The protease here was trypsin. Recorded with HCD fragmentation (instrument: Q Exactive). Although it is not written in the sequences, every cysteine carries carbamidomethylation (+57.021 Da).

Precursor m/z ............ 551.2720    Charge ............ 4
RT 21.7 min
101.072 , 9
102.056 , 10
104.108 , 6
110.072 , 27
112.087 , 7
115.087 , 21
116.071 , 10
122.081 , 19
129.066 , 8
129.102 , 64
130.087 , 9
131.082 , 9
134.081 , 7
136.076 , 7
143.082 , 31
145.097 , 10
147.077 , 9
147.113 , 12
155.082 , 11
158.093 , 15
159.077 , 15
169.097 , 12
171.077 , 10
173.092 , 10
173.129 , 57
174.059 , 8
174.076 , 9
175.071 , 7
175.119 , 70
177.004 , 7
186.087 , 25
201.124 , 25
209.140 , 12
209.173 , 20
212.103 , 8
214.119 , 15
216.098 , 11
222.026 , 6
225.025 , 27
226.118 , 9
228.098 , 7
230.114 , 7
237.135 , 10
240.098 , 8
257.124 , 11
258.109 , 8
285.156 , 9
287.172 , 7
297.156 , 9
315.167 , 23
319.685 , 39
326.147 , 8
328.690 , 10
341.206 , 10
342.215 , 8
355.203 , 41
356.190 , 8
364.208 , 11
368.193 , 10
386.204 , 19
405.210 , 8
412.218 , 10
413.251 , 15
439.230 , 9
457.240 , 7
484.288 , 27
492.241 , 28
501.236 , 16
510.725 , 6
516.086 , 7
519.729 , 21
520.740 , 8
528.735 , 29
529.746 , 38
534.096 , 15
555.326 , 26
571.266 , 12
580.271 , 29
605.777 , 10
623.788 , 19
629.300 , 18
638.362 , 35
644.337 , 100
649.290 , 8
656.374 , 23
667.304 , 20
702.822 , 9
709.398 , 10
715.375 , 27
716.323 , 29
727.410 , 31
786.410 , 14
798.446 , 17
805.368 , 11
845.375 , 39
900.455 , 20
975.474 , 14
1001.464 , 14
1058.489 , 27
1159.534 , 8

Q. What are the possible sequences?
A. KAAAAAATAAASSTGGVESHSTER
Probability: 0.90
Close rivals: none in contention

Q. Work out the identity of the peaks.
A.
y1	175.119
y3	405.210
y4	492.241
y5	629.300
y7	845.375
y9	1001.464
y9^2+	501.236
y10	1058.489
y10^2+	529.746
y11	1159.534
y11^2+	580.271
y12^2+	623.788
y13^2+	667.304
y14^2+	702.822
b4	342.215
b5	413.251
b6	484.288
b7	555.326
b8	656.374
b8^2+	328.690
b9	727.410
b9^2+	364.208
b10	798.446
y1-17	158.093
y10-18^2+	520.740
y11-18^2+	571.266
b8-18	638.362
b8-18^2+	319.685
b9-18	709.398
b9-18^2+	355.203
AA-28 internal	115.087
AS-28 internal	131.082
AA internal	143.082
AT-28 internal	145.097
SS-28 internal	147.077
AT-18 internal	155.082
AS internal	159.077
AT internal	173.092
SS internal	175.071
AAS-18 internal	212.103
AAA internal	214.119
TGG internal	216.098
AAS internal	230.114
AAAA internal	285.156
AAAT internal	315.167
HST internal	326.147
imm E	102.056
imm H	110.072
imm R-17	112.087

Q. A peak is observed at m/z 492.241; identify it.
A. Peak at m/z 492.241, assigned y4: the last 4 residues (STER), charge 1+.

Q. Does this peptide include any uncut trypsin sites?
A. 1, after K1.

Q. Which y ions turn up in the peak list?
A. y1, y3, y4, y5, y7, y9, y10, y11, y12, y13 and y14.